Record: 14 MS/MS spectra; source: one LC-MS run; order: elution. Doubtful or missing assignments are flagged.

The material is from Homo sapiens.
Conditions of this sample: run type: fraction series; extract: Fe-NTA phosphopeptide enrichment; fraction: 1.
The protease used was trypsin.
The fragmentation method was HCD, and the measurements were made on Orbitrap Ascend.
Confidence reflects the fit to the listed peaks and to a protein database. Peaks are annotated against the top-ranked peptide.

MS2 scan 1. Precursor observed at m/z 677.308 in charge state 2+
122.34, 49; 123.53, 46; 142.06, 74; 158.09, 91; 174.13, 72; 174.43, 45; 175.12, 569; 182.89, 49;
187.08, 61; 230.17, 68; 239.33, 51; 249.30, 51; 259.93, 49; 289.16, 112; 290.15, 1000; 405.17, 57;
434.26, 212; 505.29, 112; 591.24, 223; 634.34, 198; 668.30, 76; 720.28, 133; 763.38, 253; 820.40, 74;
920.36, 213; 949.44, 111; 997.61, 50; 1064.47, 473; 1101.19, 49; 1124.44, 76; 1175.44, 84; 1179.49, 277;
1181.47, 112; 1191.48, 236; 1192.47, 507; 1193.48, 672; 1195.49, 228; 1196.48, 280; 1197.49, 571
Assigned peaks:
- 175.12: y1 +R
- 290.15: y2 +D
- 405.17: y3 +D
- 591.24: y5 +GE
- 720.28: y6 +E
- 920.36: y8 +AE
- 434.26: b1 +[TMTpro]-E
- 505.29: b2 +A
- 634.34: b3 +E
- 763.38: b4 +E
- 820.40: b5 +G
- 949.44: b6 +E
- 1064.47: b7 +D
- 1179.49: b8 +D
- 158.09: y1-NH3
- 668.30: precursor-H2O++
Peptide call: [TMTpro]-EAEEGEDDR (99%)
Explained intensity: 53%

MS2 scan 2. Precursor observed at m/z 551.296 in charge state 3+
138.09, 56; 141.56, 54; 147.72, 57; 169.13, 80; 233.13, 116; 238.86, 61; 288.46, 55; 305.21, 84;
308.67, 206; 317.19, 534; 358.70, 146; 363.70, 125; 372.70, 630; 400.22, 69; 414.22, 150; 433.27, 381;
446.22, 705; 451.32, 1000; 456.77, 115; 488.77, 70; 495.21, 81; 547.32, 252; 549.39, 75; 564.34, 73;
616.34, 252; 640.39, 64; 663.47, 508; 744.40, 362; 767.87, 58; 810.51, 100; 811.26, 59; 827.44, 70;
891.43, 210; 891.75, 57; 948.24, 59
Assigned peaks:
- 451.32: y1 +K[TMTpro]
- 663.47: y3 +IV
- 810.51: y4 +M[Oxidation]
- 433.27: b1 +[TMTpro]-Q
- 547.32: b2 +N
- 616.34: b3-H3PO4
- 744.40: b4-H3PO4
- 891.43: b5-H3PO4
- 305.21: whole tag
Peptide call: [TMTpro]-QNS[Phospho]QM[Oxidation]IVK[TMTpro] (99%)
Explained intensity: 45%

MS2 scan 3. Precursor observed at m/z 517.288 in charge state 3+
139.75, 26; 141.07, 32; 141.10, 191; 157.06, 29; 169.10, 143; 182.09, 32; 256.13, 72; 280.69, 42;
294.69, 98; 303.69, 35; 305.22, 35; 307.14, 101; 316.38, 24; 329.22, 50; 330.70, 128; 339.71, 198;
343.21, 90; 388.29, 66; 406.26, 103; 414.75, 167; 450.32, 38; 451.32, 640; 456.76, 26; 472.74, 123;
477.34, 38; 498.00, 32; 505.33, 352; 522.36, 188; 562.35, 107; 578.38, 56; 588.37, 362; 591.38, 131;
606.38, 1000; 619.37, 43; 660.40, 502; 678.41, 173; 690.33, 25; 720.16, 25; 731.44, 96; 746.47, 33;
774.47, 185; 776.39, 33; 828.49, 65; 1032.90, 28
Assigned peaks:
- 451.32: y1 +K[TMTpro]
- 522.36: y2 +A
- 776.39: y4 +SS[Phospho]
- 472.74: y6++ +PA
- 406.26: b1 +[TMTpro]-T
- 505.33: b2 +V
- 606.38: b3 +T
- 774.47: b5 +PA
- 591.38: y3-H3PO4
- 678.41: y4-H3PO4
- 339.71: y4-H3PO4++
- 588.37: b3-H2O
- 477.34: a2
- 578.38: a3
- 746.47: a5
- 141.10: int. PA-CO
- 169.10: int. PA
- 256.13: int. PAS
- 305.22: whole tag
Peptide call: [TMTpro]-TVTPASS[Phospho]AK[TMTpro] (95%)
Explained intensity: 68%

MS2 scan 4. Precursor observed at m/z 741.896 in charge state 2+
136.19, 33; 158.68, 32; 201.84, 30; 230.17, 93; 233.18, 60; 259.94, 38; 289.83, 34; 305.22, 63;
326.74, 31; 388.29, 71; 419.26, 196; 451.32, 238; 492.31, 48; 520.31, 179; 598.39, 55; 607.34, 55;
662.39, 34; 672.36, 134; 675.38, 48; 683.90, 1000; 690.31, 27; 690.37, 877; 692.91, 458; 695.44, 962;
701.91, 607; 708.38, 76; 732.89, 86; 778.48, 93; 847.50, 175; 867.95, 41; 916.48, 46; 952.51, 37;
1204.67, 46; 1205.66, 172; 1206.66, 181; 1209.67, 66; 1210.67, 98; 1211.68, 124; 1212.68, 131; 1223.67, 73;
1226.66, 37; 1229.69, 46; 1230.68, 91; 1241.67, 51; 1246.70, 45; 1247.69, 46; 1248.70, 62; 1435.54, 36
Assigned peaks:
- 451.32: y1 +K[TMTpro]
- 598.39: y2 +F
- 695.44: y3 +P
- 419.26: b1 +[TMTpro]-N
- 520.31: b2 +T
- 607.34: b3 +S
- 778.48: y4-H3PO4
- 690.37: b4-H3PO4
- 492.31: a2
- 692.91: precursor-H3PO4++
- 732.89: precursor-H2O++
- 305.22: whole tag
Peptide call: [TMTpro]-NTST[Phospho]PFK[TMTpro] (98%)
Explained intensity: 46%

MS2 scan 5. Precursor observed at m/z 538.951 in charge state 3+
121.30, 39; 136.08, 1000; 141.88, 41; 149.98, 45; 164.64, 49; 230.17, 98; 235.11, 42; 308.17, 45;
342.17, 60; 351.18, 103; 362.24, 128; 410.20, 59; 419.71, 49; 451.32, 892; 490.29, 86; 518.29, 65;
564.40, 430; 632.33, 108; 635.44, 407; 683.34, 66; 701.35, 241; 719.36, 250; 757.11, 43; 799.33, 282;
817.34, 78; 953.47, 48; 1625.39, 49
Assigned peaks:
- 451.32: y1 +K[TMTpro]
- 564.40: y2 +I
- 635.44: y3 +A
- 362.24: b1 +[TMTpro]-G
- 817.34: b5
- 518.29: b3-H3PO4
- 632.33: b4-H3PO4
- 719.36: b5-H3PO4
- 799.33: b5-H2O
- 953.47: b7-H3PO4
- 235.11: int. YA
- 136.08: immonium Y
Peptide call: [TMTpro]-GSS[Phospho]NSYAIK[TMTpro] (50%) or [TMTpro]-GS[Phospho]SNSYAIK[TMTpro] (45%)
Too few site-determining ions to place the modification firmly.

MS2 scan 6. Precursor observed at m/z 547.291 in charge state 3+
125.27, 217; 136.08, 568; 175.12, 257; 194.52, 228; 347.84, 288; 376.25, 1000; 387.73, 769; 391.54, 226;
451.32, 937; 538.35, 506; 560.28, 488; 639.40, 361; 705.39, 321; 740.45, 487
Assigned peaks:
- 451.32: y1 +K[TMTpro]
- 538.35: y2 +S
- 639.40: y3 +T
- 740.45: y4 +T
- 376.25: b1 +[TMTpro]-A
- 705.39: b4-H3PO4
- 136.08: immonium Y
Peptide call: [TMTpro]-APYS[Phospho]PTTSK[TMTpro] (99%)
Explained intensity: 63%

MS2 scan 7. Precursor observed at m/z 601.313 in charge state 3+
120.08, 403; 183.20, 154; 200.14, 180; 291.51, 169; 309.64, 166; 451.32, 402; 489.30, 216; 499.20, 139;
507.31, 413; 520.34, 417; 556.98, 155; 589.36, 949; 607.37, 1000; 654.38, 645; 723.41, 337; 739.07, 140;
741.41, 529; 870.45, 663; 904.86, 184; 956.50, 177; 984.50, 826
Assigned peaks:
- 451.32: y1 +K[TMTpro]
- 507.31: b2 +[TMTpro]-TT
- 654.38: b3 +F
- 741.41: b4 +S
- 870.45: b5 +E
- 984.50: b6 +N
- 520.34: y2-H3PO4
- 607.37: y3-H3PO4
- 489.30: b2-H2O
- 723.41: b4-H2O
- 120.08: immonium F
Peptide call: [TMTpro]-TTFSENLSS[Phospho]K[TMTpro] (98%)
Explained intensity: 71%

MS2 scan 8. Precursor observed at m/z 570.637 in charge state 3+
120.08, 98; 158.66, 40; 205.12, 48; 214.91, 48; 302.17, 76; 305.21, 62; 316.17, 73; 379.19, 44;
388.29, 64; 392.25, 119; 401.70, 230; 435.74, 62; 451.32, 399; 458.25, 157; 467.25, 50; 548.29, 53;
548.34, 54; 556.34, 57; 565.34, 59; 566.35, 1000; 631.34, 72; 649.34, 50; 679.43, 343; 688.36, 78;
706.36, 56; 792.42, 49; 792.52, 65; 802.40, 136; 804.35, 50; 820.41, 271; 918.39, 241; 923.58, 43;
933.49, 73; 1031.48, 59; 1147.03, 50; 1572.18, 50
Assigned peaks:
- 451.32: y1 +K[TMTpro]
- 566.35: y2 +D
- 679.43: y3 +L
- 792.52: y4 +L
- 392.25: b1 +[TMTpro]-S
- 804.35: b5
- 918.39: b6 +N
- 1031.48: b7 +L
- 548.34: y2-H2O
- 548.29: b3-H3PO4
- 649.34: b4-H3PO4
- 820.41: b6-H3PO4
- 933.49: b7-H3PO4
- 305.21: whole tag
Peptide call: [TMTpro]-SS[Phospho]STGNLLDK[TMTpro] (50%) or [TMTpro]-SSS[Phospho]TGNLLDK[TMTpro] (45%) or [TMTpro]-SSST[Phospho]GNLLDK[TMTpro] (5%)
Too few site-determining ions to place the modification firmly.

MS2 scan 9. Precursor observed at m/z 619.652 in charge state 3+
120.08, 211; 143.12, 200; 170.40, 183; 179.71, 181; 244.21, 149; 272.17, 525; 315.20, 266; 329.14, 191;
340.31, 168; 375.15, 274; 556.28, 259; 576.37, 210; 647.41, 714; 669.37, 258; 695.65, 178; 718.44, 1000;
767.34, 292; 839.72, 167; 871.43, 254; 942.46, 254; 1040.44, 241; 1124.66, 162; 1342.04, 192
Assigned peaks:
- 272.17: y2 +PR
- 767.34: y6
- 1040.44: y9 +ADS
- 576.37: b3 +[TMTpro]-ALS
- 647.41: b4 +A
- 718.44: b5 +A
- 556.28: y5-H3PO4
- 669.37: y6-H3PO4
- 871.43: y8-H3PO4
- 942.46: y9-H3PO4
Peptide call: [TMTpro]-ALSAAVADSLTNS[Phospho]PR (98%)
Explained intensity: 61%

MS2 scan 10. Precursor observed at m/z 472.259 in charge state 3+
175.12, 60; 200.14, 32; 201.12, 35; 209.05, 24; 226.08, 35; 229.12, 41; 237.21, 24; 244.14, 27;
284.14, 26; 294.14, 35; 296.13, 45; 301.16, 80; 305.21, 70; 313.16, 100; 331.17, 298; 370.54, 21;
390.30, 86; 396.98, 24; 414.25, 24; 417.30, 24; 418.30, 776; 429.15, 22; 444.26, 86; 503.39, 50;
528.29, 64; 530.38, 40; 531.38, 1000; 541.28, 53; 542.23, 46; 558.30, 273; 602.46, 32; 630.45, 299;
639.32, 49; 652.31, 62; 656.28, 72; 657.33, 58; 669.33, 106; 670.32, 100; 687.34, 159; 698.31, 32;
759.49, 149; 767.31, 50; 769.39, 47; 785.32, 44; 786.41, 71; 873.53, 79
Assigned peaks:
- 175.12: y1 +R
- 429.15: y3 +SS[Phospho]
- 542.23: y4 +L
- 656.28: y5 +N
- 785.32: y6 +E
- 418.30: b1 +[TMTpro]-L
- 531.38: b2 +I
- 630.45: b3 +V
- 759.49: b4 +E
- 873.53: b5 +N
- 244.14: y2-H3PO4
- 331.17: y3-H3PO4
- 444.26: y4-H3PO4
- 558.30: y5-H3PO4
- 687.34: y6-H3PO4
- 767.31: y6-H2O
- 786.41: y7-H3PO4
- 390.30: a1
- 503.39: a2
- 602.46: a3
- 201.12: int. LS
- 229.12: int. VE
- 305.21: whole tag
Peptide call: [TMTpro]-LIVENLSS[Phospho]R (90%) or [TMTpro]-LIVENLS[Phospho]SR (10%)
Too few site-determining ions to place the modification firmly.
Explained intensity: 78%

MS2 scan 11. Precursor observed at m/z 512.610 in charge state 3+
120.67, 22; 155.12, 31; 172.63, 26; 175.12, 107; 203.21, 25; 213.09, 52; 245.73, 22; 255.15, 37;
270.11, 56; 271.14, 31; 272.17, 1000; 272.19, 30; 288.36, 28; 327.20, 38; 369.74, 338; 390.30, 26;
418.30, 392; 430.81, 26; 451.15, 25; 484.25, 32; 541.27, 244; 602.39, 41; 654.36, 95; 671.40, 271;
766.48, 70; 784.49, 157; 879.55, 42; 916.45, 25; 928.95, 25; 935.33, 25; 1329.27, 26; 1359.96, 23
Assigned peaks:
- 175.12: y1 +R
- 272.17: y2 +P
- 484.25: y4 +PD
- 541.27: y5 +G
- 271.14: y5++
- 654.36: y6 +L
- 418.30: b1 +[TMTpro]-L
- 602.39: b3 +PS
- 255.15: y2-NH3
- 671.40: b4-H3PO4
- 784.49: b5-H3PO4
- 390.30: a1
- 213.09: int. PD
- 270.11: int. GPD
Peptide call: [TMTpro]-LPSS[Phospho]LLGPDPR (90%)
Explained intensity: 75%

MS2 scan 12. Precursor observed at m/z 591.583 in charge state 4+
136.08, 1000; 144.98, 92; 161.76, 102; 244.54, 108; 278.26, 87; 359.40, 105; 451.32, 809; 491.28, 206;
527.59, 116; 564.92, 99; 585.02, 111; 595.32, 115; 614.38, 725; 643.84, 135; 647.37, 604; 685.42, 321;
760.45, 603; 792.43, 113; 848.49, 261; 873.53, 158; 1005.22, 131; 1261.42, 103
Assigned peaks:
- 451.32: y1 +K[TMTpro]
- 614.38: y2 +Y
- 685.42: y3 +A
- 848.49: y4 +Y
- 491.28: b2 +[TMTpro]-GE
- 647.37: b4 +VG
- 760.45: b5 +L
- 873.53: b6 +L
- 136.08: immonium Y
Peptide call: [TMTpro]-GEVGLLDNSGGVIYAYK[TMTpro] (99%)
Explained intensity: 77%

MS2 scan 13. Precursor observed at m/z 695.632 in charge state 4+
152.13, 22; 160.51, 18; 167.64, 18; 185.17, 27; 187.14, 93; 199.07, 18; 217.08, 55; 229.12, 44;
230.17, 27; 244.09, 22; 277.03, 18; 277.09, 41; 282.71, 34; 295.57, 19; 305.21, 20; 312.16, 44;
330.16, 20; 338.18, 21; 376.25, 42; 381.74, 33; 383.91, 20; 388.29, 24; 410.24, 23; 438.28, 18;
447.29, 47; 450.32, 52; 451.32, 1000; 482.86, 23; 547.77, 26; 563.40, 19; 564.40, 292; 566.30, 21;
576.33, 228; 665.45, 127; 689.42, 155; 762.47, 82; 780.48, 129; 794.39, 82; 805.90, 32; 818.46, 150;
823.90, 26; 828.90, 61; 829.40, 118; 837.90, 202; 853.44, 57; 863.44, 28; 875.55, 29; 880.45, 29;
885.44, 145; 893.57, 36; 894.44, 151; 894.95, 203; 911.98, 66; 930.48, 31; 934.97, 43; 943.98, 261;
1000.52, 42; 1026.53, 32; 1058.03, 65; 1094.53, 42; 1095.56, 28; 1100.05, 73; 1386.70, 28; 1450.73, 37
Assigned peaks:
- 451.32: y1 +K[TMTpro]
- 564.40: y2 +L
- 282.71: y2++
- 665.45: y3 +T
- 780.48: y4 +D
- 893.57: y5 +I
- 376.25: b1 +[TMTpro]-A
- 447.29: b2 +A
- 576.33: b3 +E
- 689.42: b4 +L
- 818.46: b5 +E
- 1094.53: b7 +M[Oxidation]E
- 794.39: b11++
- 837.90: b12++ +S
- 894.44: b13++ +L
- 943.98: b14++ +V
- 1000.52: b15++ +I
- 1058.03: b16++ +D
- 762.47: y4-H2O
- 381.74: y4-H2O++
- 875.55: y5-H2O
- 438.28: y5-H2O++
- 1386.70: b10-CH4SO
- 828.90: b12-H2O++
- 885.44: b13-H2O++
- 934.97: b14-H2O++
- 1100.05: b17-NH3++
- 199.07: int. DT-H2O
- 217.08: int. DT
- 229.12: int. ID
- 244.09: int. NE
- 277.09: int. EM[Oxidation]
- 312.16: int. IDT-H2O
- 330.16: int. IDT
- 338.18: int. HSL
- 305.21: whole tag
- 829.40: b12-H2O++ isotope
- 894.95: b13++ isotope
Peptide call: [TMTpro]-AAELEM[Oxidation]ELNEHSLVIDTLK[TMTpro] (99%)
Explained intensity: 84%

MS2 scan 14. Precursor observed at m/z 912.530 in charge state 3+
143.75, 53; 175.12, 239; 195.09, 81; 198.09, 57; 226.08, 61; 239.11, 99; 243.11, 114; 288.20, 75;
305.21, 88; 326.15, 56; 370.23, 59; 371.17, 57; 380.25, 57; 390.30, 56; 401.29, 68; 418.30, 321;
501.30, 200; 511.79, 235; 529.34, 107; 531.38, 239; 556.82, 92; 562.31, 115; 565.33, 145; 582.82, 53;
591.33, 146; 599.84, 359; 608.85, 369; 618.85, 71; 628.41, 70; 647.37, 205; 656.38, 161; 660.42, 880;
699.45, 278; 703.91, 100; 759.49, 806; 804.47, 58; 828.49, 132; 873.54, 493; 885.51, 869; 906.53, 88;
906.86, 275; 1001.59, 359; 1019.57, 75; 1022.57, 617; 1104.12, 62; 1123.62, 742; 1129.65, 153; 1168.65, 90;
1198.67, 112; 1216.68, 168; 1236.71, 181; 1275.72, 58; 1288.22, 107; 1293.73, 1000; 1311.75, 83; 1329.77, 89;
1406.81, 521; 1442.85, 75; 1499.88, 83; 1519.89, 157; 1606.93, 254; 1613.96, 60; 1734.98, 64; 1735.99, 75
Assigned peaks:
- 175.12: y1 +R
- 288.20: y2 +L
- 401.29: y3 +L
- 529.34: y4 +Q
- 628.41: y5 +V
- 699.45: y6 +A
- 828.49: y7 +E
- 885.51: y8 +G
- 1022.57: y9 +H
- 511.79: y9++
- 1123.62: y10 +T
- 562.31: y10++
- 1236.71: y11 +L
- 618.85: y11++
- 1293.73: y12 +G
- 647.37: y12++
- 1406.81: y13 +L
- 703.91: y13++
- 1519.89: y14 +L
- 1606.93: y15 +S
- 1734.98: y16 +Q
- 418.30: b1 +[TMTpro]-L
- 531.38: b2 +L
- 660.42: b3 +E
- 759.49: b4 +V
- 873.54: b5 +N
- 1001.59: b6 +Q
- 1129.65: b7 +Q
- 1216.68: b8 +S
- 1329.77: b9 +L
- 1442.85: b10 +L
- 1499.88: b11 +G
- 1104.12: b18++
- 1275.72: y12-H2O
- 1198.67: b8-H2O
- 1311.75: b9-H2O
- 390.30: a1
- 906.53: precursor-H2O+++
- 906.86: precursor-NH3+++
- 195.09: int. HG
- 239.11: int. TH
- 243.11: int. NQ
- 371.17: int. NQQ
- 305.21: whole tag
- 1735.99: y16 isotope
Peptide call: [TMTpro]-LLEVNQQSLLGLTHGEAVQLLR (99%)
Explained intensity: 83%